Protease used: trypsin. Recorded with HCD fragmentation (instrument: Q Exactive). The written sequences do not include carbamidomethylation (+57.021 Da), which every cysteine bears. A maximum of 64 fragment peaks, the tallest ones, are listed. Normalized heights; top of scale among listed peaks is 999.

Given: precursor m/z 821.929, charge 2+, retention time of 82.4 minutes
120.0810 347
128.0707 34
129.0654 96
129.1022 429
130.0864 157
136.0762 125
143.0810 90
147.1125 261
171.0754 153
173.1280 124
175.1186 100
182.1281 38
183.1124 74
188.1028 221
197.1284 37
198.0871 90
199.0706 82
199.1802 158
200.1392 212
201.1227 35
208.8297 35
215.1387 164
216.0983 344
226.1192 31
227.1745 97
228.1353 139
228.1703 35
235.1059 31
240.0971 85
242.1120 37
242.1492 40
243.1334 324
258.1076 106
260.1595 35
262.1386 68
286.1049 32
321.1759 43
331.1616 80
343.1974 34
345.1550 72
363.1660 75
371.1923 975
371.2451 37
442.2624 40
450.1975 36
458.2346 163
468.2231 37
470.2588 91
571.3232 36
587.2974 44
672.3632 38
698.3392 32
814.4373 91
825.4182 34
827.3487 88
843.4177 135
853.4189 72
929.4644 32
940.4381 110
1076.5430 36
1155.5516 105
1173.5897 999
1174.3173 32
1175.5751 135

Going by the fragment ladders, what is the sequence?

A neutral mass of 1641.843 Da follows from the precursor at m/z 821.929 with charge 2+.

y-ion ladder, read starting at the C-terminus, from H2O plus a proton (19.018):
y1 147.1125: +128.0947 = K
y3 321.1759: +174.0634 = maybe S + S
y4 458.2346: +137.0587 = H
y5 571.3232: +113.0886 = L/I
y6 672.3632: +101.0400 = T
y8 814.4373: +142.0741 = maybe A + A
y9 929.4644: +115.0271 = D
y10 1076.5430: +147.0786 = F
y11 1173.5897: +97.0467 = P
Whole peptide (MH+) minus the last y ion: 469.26 = a gap, not read here

Take a proton (1.007) as the start and read the b series from the N-terminus:
b2 243.1334: +242.1261 = perhaps E + L/I, or K + N (order unknown)
b3 371.1923: +128.0589 = Q
b4 470.2588: +99.0665 = V

The steps fix (242.1261 Da)QVPFD(142.0741 Da)TLH(174.0634 Da)K, where a mass stands for residues that they leave open. Any L could be I.

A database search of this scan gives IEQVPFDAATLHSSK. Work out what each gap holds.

Gap 242.1261 -> IE (242.127)
Gap 142.0741 -> AA (142.074)
Gap 174.0634 -> SS (174.064)
The whole peptide comes to 1641.836 Da, against 1641.843 measured.

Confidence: high
Fragment assignments:
147.1125 y1+ +K
321.1759 y3+ +SS
458.2346 y4+ +H
571.3232 y5+ +L
672.3632 y6+ +T
814.4373 y8+ +AA
929.4644 y9+ +D
1076.5430 y10+ +F
1173.5897 y11+ +P
587.2974 y11++
243.1334 b2+ +IE
371.1923 b3+ +Q
470.2588 b4+ +V
129.1022 y1-H2O+
130.0864 y1-NH3+
215.1387 a2+
343.1974 a3+
442.2624 a4+
143.0810 internal AA
197.1284 internal VP
200.1392 internal QV-CO
228.1353 internal QV
240.0971 internal EQ-H2O
258.1076 internal EQ
120.0810 F immonium